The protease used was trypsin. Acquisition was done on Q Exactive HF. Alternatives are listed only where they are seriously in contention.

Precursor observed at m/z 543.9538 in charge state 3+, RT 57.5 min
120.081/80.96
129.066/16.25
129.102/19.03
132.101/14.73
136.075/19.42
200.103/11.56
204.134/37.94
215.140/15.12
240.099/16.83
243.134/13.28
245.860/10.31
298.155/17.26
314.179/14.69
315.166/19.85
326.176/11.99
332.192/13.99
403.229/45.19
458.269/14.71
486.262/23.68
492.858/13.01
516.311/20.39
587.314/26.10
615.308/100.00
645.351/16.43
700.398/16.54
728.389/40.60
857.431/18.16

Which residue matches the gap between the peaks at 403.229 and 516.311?
The observed gap, 113.082, agrees with the residue mass of leucine or isoleucine (L/I), 113.084.

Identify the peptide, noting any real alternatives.
- SRLEELEQEIAQGK [99%]

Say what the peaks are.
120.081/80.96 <n/a>
129.066/16.25 <n/a>
129.102/19.03 <y1-H2O>
132.101/14.73 <n/a>
136.075/19.42 <n/a>
200.103/11.56 <AQ internal>
204.134/37.94 <y2>
215.140/15.12 <n/a>
240.099/16.83 <n/a>
243.134/13.28 <LE internal>
245.860/10.31 <n/a>
298.155/17.26 <n/a>
314.179/14.69 <y6-H2O(2+)>
315.166/19.85 <y3-NH3>
326.176/11.99 <n/a>
332.192/13.99 <y3>
403.229/45.19 <y4>
458.269/14.71 <a4>
486.262/23.68 <b4>
492.858/13.01 <n/a>
516.311/20.39 <y5>
587.314/26.10 <a5>
615.308/100.00 <b5>
645.351/16.43 <y6>
700.398/16.54 <a6>
728.389/40.60 <b6>
857.431/18.16 <b7>

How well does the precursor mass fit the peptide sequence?
A theoretical m/z of 543.9529 puts the error at +1.6 ppm.

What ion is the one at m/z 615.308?
At m/z 615.308 the ion is b5, which denotes the first 5 residues (SRLEE), charge 1+.

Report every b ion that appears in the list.
b4, b5, b6 and b7.

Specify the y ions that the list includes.
y2, y3, y4, y5 and y6.